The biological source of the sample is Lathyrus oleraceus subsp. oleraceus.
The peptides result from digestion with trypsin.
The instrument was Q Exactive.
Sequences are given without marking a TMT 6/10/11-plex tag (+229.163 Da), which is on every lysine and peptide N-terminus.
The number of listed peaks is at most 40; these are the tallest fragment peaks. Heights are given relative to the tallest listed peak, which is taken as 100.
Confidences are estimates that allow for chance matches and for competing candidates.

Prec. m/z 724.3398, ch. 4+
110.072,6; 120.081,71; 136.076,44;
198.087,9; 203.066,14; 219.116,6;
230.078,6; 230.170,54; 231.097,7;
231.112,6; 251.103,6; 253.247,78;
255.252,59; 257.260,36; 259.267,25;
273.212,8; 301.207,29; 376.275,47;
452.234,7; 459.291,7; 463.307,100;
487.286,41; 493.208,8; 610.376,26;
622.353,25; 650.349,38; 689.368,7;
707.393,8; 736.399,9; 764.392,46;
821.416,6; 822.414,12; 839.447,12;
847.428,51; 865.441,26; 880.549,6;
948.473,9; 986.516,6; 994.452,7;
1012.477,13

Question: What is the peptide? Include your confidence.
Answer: AWYNTM[Oxidation]VSDSDYTEFDNFSK
Confidence in the match: 99%

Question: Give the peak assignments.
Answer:
- 120.081: imm(F)
- 136.076: imm(Y)
- 203.066: int. SD
- 230.078: int. DN
- 230.170: cleaved tag
- 231.097: int. TE
- 273.212: a1+
- 301.207: b1+
- 376.275: y1+
- 459.291: a2+
- 463.307: y2+
- 487.286: b2+
- 610.376: y3+
- 622.353: a3+
- 650.349: b3+
- 707.393: y4-NH3+
- 736.399: a4+
- 764.392: b4+
- 822.414: y5-NH3+
- 839.447: y5+
- 847.428: b5-H2O+
- 865.441: b5+
- 948.473: b6-CH4SO+
- 986.516: y6+
- 1012.477: b6+

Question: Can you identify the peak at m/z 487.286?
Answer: At m/z 487.286 the ion is b2+, which denotes the first 2 residues (AW), charge 1+.

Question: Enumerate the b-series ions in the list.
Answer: b1, b2, b3, b4, b5 and b6.

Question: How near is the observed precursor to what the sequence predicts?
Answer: The calculated m/z comes out at 724.3362, for an error of +4.9 ppm.